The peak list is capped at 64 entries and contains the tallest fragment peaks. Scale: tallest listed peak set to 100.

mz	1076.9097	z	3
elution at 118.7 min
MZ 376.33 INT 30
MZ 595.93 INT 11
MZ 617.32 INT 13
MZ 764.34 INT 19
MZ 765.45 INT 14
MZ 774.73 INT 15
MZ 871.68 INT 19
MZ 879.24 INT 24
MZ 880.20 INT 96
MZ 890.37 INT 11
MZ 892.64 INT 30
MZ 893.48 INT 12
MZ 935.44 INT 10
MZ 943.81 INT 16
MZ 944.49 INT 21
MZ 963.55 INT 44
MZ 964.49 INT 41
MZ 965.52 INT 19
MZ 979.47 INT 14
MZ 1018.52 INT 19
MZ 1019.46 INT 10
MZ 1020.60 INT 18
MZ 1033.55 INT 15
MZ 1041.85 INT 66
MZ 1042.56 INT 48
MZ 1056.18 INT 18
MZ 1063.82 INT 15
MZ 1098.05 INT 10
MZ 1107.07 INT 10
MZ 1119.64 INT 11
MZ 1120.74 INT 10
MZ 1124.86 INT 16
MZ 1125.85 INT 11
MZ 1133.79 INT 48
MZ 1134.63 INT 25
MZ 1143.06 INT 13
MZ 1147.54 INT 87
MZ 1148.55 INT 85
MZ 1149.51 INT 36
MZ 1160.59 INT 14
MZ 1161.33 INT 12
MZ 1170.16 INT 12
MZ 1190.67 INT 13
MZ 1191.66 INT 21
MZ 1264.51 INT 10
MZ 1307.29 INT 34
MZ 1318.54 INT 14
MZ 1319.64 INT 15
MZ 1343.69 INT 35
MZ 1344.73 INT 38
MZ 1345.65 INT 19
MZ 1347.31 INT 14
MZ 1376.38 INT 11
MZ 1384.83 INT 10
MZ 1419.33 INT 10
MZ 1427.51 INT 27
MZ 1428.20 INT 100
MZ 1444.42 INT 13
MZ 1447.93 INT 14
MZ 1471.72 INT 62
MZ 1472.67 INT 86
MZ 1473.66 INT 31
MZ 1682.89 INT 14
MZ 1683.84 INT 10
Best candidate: (tmt)-NPSTNFQEPVQPLTQQQVAQM(ox)QLK(tmt) - 0.99
Modifications: a TMT 6/10/11-plex tag on the N-terminus, oxidation on M21 and a TMT 6/10/11-plex tag on K24
Elemental formula: C135[13C]8H232N36[15N]2O44S
Mass error: +1.8 ppm
Intensity explained: 32%
Source protein: Spermidine synthase (SRM, P19623)
Location: 254-277
Taxon: Homo sapiens
Observed mass: 3227.707 Da
Residues whose order the peaks leave open: N1-F6, P9-V10, P12-Q16, Q17-V18, A19-Q20, Q22-L23
Assignments:
ion	m/z
y1	376.33
y8^2	595.93
y3	617.32
y4	764.34
b6	890.37
y14^2	943.81
y6	963.55
b7	1018.52
b7 13C	1019.46
y16^2	1041.85
b18^2	1133.79
b8	1147.54
y18-H2O^2	1161.33
y18^2	1170.16
y8	1190.67
b10	1343.69
b23^2	1427.51
b11	1471.72

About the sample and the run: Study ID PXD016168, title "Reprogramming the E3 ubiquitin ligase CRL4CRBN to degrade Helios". Taxonomy: Homo sapiens. The sample: run type: fraction series; strain: Jurkat; material: cells; health: T-cell acute lymphoblastic leukemia cell line; time: 4 hours; tmt channels: vehicle (DMSO) x3, ALV1 1 µM, ALV2 1 µM; fraction: 1. Cleaved with trypsin. Precursors were fragmented using CID; instrument: Orbitrap Fusion Lumos. The fragment scans are low resolution (about ±0.5 m/z).